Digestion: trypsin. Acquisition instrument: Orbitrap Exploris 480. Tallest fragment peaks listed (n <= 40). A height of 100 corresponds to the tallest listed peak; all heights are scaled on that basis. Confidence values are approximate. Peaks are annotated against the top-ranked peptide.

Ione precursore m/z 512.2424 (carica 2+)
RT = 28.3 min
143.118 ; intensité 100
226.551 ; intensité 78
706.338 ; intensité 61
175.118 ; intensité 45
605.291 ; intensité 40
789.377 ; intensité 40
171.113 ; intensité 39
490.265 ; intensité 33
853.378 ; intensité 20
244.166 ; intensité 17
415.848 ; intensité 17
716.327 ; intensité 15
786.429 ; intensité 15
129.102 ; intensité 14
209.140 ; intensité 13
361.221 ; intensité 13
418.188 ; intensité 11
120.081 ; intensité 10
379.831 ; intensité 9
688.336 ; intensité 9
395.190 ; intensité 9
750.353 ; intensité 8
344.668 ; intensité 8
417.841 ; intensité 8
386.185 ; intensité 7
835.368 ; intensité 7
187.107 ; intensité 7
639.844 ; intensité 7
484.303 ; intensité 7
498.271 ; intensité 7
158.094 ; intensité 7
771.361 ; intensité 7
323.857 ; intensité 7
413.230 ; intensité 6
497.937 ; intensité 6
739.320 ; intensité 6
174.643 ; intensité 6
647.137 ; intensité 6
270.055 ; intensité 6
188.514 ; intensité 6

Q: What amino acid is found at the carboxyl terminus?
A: R, that is, arginine.

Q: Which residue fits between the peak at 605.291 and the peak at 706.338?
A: Spacing 101.047 -> threonine (T), residue mass 101.048.

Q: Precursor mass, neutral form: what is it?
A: 1022.470 Da, obtained as 2 × (m/z − 1.00728).

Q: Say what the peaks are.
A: y_1 +R 175.118; y_3 +SV 361.221; y_4 +E 490.265; y_5 +D 605.291; y_6 +T 706.338; y_7 +M[+15.9949] 853.378; b_2 +GL 171.113; y_1-NH3 158.094; y_6-H2O 688.336; y_6-H2O²⁺ 344.668; y_7-CH4SO 789.377; y_7-H2O 835.368; y_7-H2O²⁺ 418.188; a_2 143.118; internal SV 187.107

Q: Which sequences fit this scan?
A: GLM[+15.9949]TDESVR (99%)

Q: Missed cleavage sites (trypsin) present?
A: Count: 0.

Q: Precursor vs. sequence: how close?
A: The expected m/z is 512.2424, making the error 0.0 ppm.